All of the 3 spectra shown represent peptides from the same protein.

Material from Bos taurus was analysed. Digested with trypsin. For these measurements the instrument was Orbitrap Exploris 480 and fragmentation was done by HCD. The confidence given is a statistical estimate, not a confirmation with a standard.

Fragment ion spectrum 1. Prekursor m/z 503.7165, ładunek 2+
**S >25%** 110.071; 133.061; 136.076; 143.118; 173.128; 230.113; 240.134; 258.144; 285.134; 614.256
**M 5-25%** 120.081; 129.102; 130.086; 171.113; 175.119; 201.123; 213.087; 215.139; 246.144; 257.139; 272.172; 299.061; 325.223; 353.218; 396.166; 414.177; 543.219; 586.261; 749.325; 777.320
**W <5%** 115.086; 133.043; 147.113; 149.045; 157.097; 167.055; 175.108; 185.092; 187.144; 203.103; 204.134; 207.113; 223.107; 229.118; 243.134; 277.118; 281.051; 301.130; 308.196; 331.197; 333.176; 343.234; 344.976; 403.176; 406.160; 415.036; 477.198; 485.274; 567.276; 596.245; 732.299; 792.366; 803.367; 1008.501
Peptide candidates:
1) HFEEAYPN - 99%
Annotated peaks: Imm-H = 110.071, Imm-F = 120.081, y1 = 133.061, Imm-Y = 136.076, y2-17 = 213.087, y2 = 230.113, a2 = 257.139, int. FE = 277.118, b2 = 285.134, b3-18 = 396.166, int. FEE = 406.160, b3 = 414.177, int. FEEA = 477.198, b4 = 543.219, a5 = 586.261, b5-18 = 596.245, b5 = 614.256, a6 = 749.325, b6 = 777.320

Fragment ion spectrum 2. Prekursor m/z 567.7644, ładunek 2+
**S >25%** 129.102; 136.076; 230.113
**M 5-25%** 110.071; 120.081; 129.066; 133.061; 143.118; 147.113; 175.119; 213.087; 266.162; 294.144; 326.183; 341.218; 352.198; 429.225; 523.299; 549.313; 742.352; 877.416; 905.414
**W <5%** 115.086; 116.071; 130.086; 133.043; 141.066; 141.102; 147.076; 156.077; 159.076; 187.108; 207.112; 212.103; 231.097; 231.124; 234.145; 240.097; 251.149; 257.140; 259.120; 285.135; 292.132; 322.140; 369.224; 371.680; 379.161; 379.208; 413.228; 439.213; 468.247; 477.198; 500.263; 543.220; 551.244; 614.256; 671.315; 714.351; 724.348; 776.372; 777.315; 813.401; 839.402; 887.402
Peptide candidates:
1) KHFEEAYPN - 99%
Annotated peaks: Imm-H = 110.071, Imm-F = 120.081, y1 = 133.061, Imm-Y = 136.076, y2-18 = 212.103, y2-17 = 213.087, y2 = 230.113, int. HF-28 = 257.140, b2 = 266.162, int. HF = 285.135, b6^2+ = 371.680, b3 = 413.228, int. FEEA = 477.198, int. HFEE = 543.220, b5 = 671.315, a6 = 714.351, b6 = 742.352, a7 = 877.416, b7-18 = 887.402, b7 = 905.414

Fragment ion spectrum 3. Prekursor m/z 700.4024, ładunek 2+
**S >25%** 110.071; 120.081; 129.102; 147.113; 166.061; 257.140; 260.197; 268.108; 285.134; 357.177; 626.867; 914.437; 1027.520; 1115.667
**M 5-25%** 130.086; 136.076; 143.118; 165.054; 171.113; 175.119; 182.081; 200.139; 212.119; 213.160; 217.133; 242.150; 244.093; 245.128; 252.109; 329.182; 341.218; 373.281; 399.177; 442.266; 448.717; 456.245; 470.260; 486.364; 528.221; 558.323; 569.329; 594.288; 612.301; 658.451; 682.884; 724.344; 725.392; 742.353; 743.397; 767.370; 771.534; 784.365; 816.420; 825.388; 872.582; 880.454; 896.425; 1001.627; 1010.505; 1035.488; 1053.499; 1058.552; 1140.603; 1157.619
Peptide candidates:
1) FHNETITAIILK - 99%
Annotated peaks: Imm-H = 110.071, Imm-F = 120.081, y1-18 = 129.102, y1-17 = 130.086, y1 = 147.113, int. NE = 244.093, int. HN = 252.109, a2 = 257.140, y2 = 260.197, b2 = 285.134, y3 = 373.281, b3 = 399.177, b8-18^2+ = 448.717, y4 = 486.364, b4 = 528.221, y11^2+ = 626.867, y6 = 658.451, b6-18 = 724.344, b6 = 742.353, y7 = 771.534, b7-18 = 825.388, y8 = 872.582, b8-18 = 896.425, b8 = 914.437, y9 = 1001.627, b9 = 1027.520, y10 = 1115.667, b10 = 1140.603

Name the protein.
Transmembrane protein 63B (TMEM63B, A0AAA9TDC3).

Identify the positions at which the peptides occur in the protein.
KHFEEAYPN (245-253), HFEEAYPN (246-253), FHNETITAIILK (353-364).

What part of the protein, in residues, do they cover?
21 of 852 amino acid residues (2%).